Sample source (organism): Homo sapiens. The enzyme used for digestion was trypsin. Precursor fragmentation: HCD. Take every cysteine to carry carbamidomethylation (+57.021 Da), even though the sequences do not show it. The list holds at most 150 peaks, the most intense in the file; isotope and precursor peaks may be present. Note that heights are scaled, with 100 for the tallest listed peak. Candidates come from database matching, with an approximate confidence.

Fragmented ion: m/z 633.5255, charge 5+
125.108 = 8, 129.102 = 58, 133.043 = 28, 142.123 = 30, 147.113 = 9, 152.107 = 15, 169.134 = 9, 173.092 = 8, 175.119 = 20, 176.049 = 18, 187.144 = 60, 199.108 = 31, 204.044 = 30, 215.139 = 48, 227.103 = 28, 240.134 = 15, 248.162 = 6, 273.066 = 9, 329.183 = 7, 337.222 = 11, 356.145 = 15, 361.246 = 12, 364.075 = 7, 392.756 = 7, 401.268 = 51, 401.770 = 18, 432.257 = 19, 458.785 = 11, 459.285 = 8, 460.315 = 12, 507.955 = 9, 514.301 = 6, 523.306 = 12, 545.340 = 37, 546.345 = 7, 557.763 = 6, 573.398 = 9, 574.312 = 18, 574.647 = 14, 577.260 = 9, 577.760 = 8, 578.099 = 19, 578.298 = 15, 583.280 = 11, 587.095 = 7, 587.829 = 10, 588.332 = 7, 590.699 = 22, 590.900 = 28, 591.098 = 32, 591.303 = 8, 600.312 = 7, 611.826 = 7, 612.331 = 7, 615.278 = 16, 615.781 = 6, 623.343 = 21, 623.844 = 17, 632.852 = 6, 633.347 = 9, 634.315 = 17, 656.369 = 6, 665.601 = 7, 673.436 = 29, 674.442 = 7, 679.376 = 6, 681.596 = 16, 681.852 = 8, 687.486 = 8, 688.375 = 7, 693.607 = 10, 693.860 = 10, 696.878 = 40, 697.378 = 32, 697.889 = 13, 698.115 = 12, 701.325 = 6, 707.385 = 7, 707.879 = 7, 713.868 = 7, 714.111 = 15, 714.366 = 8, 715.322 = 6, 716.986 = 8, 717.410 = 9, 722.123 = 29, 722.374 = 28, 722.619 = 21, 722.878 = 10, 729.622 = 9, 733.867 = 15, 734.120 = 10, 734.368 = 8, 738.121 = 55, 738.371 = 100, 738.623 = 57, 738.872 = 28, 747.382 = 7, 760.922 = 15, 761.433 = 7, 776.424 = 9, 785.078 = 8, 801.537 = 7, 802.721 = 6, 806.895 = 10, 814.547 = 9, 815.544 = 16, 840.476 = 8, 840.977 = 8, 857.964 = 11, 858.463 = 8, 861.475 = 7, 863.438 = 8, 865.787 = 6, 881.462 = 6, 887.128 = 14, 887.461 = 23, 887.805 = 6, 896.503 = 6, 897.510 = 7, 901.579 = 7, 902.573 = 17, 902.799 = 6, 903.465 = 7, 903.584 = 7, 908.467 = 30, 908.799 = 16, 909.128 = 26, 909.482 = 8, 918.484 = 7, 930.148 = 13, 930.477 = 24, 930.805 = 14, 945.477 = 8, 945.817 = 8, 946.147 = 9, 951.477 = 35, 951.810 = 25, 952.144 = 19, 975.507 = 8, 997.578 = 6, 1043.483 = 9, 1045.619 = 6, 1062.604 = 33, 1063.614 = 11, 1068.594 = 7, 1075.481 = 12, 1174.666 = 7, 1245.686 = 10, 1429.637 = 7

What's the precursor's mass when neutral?
Taking the proton mass 1.00728 off the m/z and then multiplying by 5 gives 3162.591 Da.

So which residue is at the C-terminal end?
Arginine, symbol R.

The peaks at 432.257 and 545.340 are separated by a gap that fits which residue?
Difference 113.083, in line with leucine or isoleucine (L/I) (residue mass 113.084).

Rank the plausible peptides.
LTPEEIERM[+15.9949]VNDAEKFAEEDKKLKER - 0.99

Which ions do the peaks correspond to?
175.119 = y1 | 187.144 = a2 | 215.139 = b2 | 329.183 = AEK internal | 337.222 = y5^2+ | 356.145 = PEE internal | 392.756 = y6-NH3^2+ | 401.268 = y6^2+ | 401.770 = y6^2+ M+1 | 432.257 = y3 | 458.785 = y7^2+ | 459.285 = y7^2+ M+1 | 514.301 = y8-H2O^2+ | 523.306 = y8^2+ | 545.340 = y4 | 546.345 = y4 M+1 | 574.312 = y14^3+ | 574.647 = y14^3+ M+1 | 587.829 = y9^2+ | 588.332 = y9^2+ M+1 | 590.699 = y24^5+ | 590.900 = y24^5+ M+1 | 591.098 = y24^5+ M+2 | 591.303 = y24^5+ M+3 | 623.343 = y10^2+ | 623.844 = y10^2+ M+1 | 673.436 = y5 | 674.442 = y5 M+1 | 688.375 = y11-NH3^2+ | 696.878 = y11^2+ | 697.378 = y11^2+ M+1 | 760.922 = y12^2+ | 801.537 = y6 | 908.467 = y22^3+ | 908.799 = y22^3+ M+1 | 909.128 = y22^3+ M+2 | 909.482 = y15-H2O^2+ | 918.484 = y15^2+ | 951.477 = y23^3+ | 951.810 = y23^3+ M+1 | 952.144 = y23^3+ M+2 | 975.507 = y16^2+ | 1045.619 = y8 | 1174.666 = y9 | 1245.686 = y10